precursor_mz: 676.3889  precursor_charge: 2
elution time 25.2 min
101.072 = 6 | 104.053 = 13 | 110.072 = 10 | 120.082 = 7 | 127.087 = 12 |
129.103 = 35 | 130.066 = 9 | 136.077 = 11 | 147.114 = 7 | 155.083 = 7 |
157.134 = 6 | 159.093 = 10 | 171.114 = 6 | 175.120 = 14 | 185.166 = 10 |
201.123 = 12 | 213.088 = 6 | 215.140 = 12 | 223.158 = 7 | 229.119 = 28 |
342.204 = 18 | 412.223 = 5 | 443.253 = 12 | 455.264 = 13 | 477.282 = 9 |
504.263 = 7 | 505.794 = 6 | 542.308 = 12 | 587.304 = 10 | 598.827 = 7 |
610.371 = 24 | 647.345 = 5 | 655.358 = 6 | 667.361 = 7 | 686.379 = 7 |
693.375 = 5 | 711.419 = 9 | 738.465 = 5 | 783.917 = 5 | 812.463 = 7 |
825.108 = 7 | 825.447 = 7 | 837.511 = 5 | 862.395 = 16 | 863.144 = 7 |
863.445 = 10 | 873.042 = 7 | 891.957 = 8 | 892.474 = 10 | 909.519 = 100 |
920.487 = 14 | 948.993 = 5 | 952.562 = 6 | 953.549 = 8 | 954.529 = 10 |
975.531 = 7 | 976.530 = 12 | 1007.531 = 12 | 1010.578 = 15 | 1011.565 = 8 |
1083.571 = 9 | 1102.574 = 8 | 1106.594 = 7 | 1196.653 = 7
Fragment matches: {"y1 +R": 175.120, "y6": 610.371, "y7 +T": 711.419, "y8 +T": 812.463, "y9 +P": 909.519, "y9^2": 455.264, "y10 +T": 1010.578, "b2 +DL": 229.119, "b3 +L": 342.204, "b4 +T": 443.253, "a2": 201.123}
Candidates, best first:
1. DLLTPTTPPAGIR, probability 99%
Mods: none; Chemical formula: C60H102N16O19; Calculated mass: 1350.7507 Da; Explained intensity: 35%; Backbone bonds with an ion: 7 of 12; Organism: Acididesulfobacillus acetoxydans
Probable second peptide in the scan: GPDDEGYWVSPHVAFGHR (3+, m/z 675.98): b2 155.083, y5 587.304, y6 686.379, y8 920.487, y10 1106.594

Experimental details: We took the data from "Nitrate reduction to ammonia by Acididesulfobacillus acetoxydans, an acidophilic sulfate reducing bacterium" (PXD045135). Taxonomy: Acididesulfobacillus acetoxydans. The sample: strain: DSM 29876; material: cells; medium: anoxic basal medium with glycerol and yeast extract; time: mid-exponential phase; treatment: sulfate as electron acceptor (20 mM sulfate). Proteins were cut into peptides with trypsin. Spectra from Orbitrap Exploris 480, fragmentation method HCD.